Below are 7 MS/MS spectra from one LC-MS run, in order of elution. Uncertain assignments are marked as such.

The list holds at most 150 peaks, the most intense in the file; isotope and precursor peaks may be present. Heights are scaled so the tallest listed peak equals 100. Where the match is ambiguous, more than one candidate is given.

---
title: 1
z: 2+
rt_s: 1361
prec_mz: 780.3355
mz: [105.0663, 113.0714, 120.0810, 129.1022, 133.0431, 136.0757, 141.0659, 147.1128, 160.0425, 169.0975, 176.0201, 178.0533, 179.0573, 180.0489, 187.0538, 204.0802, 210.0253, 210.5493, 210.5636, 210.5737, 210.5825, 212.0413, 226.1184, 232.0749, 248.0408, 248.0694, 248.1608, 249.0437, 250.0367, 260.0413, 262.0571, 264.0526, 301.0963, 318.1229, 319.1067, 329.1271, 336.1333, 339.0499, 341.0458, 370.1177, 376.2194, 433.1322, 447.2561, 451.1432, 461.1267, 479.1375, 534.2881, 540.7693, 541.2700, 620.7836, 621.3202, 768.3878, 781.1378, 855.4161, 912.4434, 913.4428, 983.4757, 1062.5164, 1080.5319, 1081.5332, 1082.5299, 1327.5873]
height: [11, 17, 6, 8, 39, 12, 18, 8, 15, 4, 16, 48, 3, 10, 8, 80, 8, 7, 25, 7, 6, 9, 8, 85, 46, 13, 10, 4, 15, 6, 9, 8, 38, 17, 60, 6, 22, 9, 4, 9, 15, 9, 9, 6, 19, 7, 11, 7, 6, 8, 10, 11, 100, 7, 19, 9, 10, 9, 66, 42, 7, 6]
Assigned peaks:
147.1128: y1
248.1608: y2
376.2194: y4
447.2561: y5
534.2881: y6
621.3202: y7
768.3878: y8
855.4161: y9
912.4434: y10
983.4757: y11
1080.5319: y12
540.7693: y12^2
620.7836: y13^2
1327.5873: y14
232.0749: b2
319.1067: b3
479.1375: b4
129.1022: y1-H2O
1062.5164: y12-H2O
301.0963: b3-H2O
461.1267: b4-H2O
133.0431: a1
204.0802: a2
451.1432: a4
169.0975: int. PA
226.1184: int. PAG
248.0694: int. SC[Carbamidomethyl]
329.1271: int. C[Carbamidomethyl]PA
120.0810: Imm-F
541.2700: y12^2 isotope
913.4428: y10 isotope
1081.5332: y12 isotope
1082.5299: y12 2nd isotope
Best candidate: C[Carbamidomethyl]ASC[Carbamidomethyl]PAGSFSSAGATK isolated at M+1
Confidence: 99%

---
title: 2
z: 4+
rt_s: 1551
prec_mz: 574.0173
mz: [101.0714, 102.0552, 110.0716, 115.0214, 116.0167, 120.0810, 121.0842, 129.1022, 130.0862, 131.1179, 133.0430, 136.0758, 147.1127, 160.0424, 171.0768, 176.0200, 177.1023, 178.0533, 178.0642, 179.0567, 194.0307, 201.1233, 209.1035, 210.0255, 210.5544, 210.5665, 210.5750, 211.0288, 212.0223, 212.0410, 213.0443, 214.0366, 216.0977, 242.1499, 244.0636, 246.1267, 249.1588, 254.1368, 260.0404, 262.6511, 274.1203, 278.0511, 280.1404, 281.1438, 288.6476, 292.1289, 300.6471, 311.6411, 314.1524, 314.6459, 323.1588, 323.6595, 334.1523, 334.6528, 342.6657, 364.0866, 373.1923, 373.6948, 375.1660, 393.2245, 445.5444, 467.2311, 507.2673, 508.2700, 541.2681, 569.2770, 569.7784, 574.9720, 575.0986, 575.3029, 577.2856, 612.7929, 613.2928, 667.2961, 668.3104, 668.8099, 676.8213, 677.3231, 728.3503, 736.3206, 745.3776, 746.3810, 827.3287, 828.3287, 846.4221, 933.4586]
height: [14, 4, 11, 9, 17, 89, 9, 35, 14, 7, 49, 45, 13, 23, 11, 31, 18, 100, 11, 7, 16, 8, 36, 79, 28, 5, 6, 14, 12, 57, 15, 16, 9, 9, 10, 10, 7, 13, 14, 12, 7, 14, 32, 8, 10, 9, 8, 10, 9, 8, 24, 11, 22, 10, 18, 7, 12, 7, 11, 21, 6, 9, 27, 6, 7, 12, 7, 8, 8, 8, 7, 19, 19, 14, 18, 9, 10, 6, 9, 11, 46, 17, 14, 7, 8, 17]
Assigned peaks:
147.1127: y1
577.2856: y4
745.3776: y6
373.1923: y6^2
846.4221: y7
933.4586: y8
467.2311: y8^2
569.2770: y10^2
612.7929: y11^2
676.8213: y12^2
209.1035: b2
280.1404: b3
393.2245: b4
507.2673: b5
254.1368: b5^2
667.2961: b6
334.1523: b6^2
827.3287: b7
129.1022: y1-H2O
130.0862: y1-NH3
728.3503: y6-NH3
668.3104: y12-NH3^2
274.1203: int. SGF-H2O
292.1289: int. SGF
101.0714: Imm-Q
110.0716: Imm-H
120.0810: Imm-F
133.0430: Imm-C(cam)
121.0842: Imm-F isotope
281.1438: b3 isotope
334.6528: b6^2 isotope
373.6948: y6^2 isotope
508.2700: b5 isotope
569.7784: y10^2 isotope
613.2928: y11^2 isotope
668.8099: y12-NH3^2 isotope
677.3231: y12^2 isotope
746.3810: y6 isotope
828.3287: b7 isotope
Best candidate: AHAINC[Carbamidomethyl]C[Carbamidomethyl]LQSGFSTPARC[Carbamidomethyl]NK isolated at M+1
Confidence: 99%

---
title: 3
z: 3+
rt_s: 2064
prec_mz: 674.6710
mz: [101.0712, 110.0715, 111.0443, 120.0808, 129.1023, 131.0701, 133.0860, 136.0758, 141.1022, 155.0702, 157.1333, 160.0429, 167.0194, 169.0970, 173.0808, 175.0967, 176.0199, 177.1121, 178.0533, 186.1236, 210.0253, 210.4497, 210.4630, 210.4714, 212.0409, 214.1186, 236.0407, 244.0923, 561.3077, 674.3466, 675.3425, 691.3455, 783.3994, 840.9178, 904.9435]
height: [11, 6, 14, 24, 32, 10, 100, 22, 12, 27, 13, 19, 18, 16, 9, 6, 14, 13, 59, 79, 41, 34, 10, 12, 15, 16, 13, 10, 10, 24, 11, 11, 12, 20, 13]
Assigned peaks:
691.3455: y12^2
783.3994: y14^2
840.9178: y15^2
904.9435: y16^2
214.1186: b2
129.1023: y1-H2O
186.1236: a2
101.0712: Imm-Q
110.0715: Imm-H
Best candidate: NVQDAIADAEQRGEH[Carbamidomethyl]ALK
Confidence: 30%
Other possibilities: something unlisted, 70%

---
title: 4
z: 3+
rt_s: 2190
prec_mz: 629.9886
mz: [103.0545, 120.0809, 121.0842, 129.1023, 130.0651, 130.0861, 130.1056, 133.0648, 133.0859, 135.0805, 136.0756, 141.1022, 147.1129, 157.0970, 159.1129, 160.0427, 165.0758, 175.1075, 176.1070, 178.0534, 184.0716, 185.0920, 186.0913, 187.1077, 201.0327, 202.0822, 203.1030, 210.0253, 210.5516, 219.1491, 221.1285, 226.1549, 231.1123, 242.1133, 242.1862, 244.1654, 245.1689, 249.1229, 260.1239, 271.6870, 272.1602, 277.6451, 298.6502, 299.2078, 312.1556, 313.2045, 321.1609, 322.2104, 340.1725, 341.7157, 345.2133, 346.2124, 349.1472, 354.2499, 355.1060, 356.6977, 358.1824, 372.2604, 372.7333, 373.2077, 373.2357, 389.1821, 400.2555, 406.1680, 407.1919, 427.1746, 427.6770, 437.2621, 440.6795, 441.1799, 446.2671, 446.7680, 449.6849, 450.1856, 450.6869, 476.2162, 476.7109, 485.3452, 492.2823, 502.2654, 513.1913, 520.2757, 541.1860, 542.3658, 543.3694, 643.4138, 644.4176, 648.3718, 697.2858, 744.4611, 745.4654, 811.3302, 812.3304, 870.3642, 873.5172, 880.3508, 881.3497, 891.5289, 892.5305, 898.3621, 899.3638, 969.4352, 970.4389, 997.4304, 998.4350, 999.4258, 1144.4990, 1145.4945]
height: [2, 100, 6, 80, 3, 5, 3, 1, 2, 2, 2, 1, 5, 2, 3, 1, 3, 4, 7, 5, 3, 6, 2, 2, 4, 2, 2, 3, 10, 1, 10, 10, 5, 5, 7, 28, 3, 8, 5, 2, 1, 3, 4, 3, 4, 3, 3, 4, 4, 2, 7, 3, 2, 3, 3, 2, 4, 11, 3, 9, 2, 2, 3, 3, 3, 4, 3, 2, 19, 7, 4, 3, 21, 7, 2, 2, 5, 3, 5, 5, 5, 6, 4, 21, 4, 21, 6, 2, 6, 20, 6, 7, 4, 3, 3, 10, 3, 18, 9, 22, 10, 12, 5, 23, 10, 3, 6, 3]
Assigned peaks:
147.1129: y1
244.1654: y2
372.2604: y3
485.3452: y4
542.3658: y5
271.6870: y5^2
643.4138: y6
322.2104: y6^2
744.4611: y7
372.7333: y7^2
891.5289: y8
446.2671: y8^2
201.0327: b2
355.1060: b4
541.1860: b5
697.2858: b6
349.1472: b6^2
811.3302: b7
406.1680: b7^2
898.3621: b8
449.6849: b8^2
997.4304: b9
1144.4990: b10
129.1023: y1-H2O
130.0861: y1-NH3
226.1549: y2-H2O
354.2499: y3-H2O
313.2045: y6-H2O^2
873.5172: y8-H2O
437.2621: y8-H2O^2
880.3508: b8-H2O
440.6795: b8-H2O^2
513.1913: a5
870.3642: a8
969.4352: a9
159.1129: int. SV-CO
175.1075: int. TT-CO
184.0716: int. NS-H2O
185.0920: int. TT-H2O
187.1077: int. SV
202.0822: int. NS
203.1030: int. TT
221.1285: int. FT-CO
231.1123: int. FT-H2O
242.1133: int. TTG-H2O
242.1862: int. LK
249.1229: int. FT
260.1239: int. TTG
272.1602: int. TGL
299.2078: int. GLK
340.1725: int. RNS-H2O
358.1824: int. RNS
373.2077: int. TTGL
400.2555: int. TGLK
407.1919: int. FTTG
120.0809: Imm-F
121.0842: Imm-F isotope
130.1056: y1-H2O isotope
245.1689: y2 isotope
373.2357: y7^2 isotope
441.1799: b8-H2O^2 isotope
446.7680: y8^2 isotope
450.1856: b8^2 isotope
450.6869: b8^2 2nd isotope
543.3694: y5 isotope
644.4176: y6 isotope
745.4654: y7 isotope
812.3304: b7 isotope
881.3497: b8-H2O isotope
892.5305: y8 isotope
899.3638: b8 isotope
970.4389: a9 isotope
998.4350: b9 isotope
1145.4945: b10 isotope
Best candidate: C[Pyro-carbamidomethyl]GGPWRNSVFTTGLKPK
Confidence: 70%
Other possibilities: something unlisted, 30%

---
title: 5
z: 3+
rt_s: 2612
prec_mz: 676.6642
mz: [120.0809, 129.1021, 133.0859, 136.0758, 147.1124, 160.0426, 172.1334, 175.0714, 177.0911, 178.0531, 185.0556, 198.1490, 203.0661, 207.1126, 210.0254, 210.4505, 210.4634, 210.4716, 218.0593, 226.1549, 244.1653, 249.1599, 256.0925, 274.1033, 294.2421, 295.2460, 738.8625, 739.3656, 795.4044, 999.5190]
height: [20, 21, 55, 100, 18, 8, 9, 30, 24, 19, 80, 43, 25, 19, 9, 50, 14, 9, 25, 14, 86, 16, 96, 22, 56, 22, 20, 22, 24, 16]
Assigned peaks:
147.1124: y1
244.1653: y2
999.5190: y9
738.8625: y13^2
795.4044: y14^2
203.0661: b2
274.1033: b3
129.1021: y1-H2O
226.1549: y2-H2O
185.0556: b2-H2O
256.0925: b3-H2O
175.0714: a2
218.0593: int. GC[Carbamidomethyl]
120.0809: Imm-F
136.0758: Imm-Y
739.3656: y13^2 isotope
Best candidate: DSAYLGC[Carbamidomethyl]FIDNAARDLPK isolated at M+2
Confidence: 90%

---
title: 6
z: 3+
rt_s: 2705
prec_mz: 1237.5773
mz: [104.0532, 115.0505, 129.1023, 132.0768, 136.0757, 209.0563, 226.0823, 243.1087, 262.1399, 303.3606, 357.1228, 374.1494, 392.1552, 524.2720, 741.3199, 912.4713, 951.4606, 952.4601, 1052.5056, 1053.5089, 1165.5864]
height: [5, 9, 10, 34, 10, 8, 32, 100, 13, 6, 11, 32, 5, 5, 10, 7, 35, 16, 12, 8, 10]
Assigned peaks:
262.1399: y2
524.2720: y4
741.3199: y6
951.4606: y8
1052.5056: y9
1165.5864: y10
243.1087: b2
374.1494: b3
129.1023: y1-H2O
226.0823: b2-NH3
357.1228: b3-NH3
115.0505: int. GG
392.1552: int. YNN
104.0532: Imm-M
136.0757: Imm-Y
952.4601: y8 isotope
1053.5089: y9 isotope
Best candidate: NQMC[Carbamidomethyl]GGGWYNNLYASGITVEEAKLTPLGC[Carbamidomethyl]YVDK isolated at M+2
Confidence: 85%
Other possibilities: something unlisted, 15%

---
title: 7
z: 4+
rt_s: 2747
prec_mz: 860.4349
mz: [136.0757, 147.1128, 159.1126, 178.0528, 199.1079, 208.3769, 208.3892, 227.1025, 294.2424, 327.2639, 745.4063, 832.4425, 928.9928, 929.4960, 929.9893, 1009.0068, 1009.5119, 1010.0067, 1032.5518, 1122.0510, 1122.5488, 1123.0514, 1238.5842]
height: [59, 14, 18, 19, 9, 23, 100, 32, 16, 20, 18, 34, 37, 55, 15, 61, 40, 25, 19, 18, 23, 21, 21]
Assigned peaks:
147.1128: y1
745.4063: y7
832.4425: y8
1032.5518: y10
928.9928: b17^2
1009.0068: b18^2
1122.0510: b20^2
1238.5842: b22-NH3^2
159.1126: a2
199.1079: int. PE-CO
227.1025: int. PE
136.0757: Imm-Y
929.4960: b17^2 isotope
1009.5119: b18^2 isotope
1010.0067: b18^2 2nd isotope
1122.5488: b20^2 isotope
1123.0514: b20^2 2nd isotope
Best candidate: SVIWNFIRPIRASSGGDC[Carbamidomethyl]PEYSLSGIEDALK isolated at M+1
Confidence: 60%
Other possibilities: something unlisted, 40%

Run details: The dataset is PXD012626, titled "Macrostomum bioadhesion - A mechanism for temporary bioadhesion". Species of origin: Macrostomum lignano. Recorded for this sample: strain: DV1; material: adhesive footprints. Digestion of the proteins employed trypsin. Fragmentation by HCD; spectra measured on Q Exactive.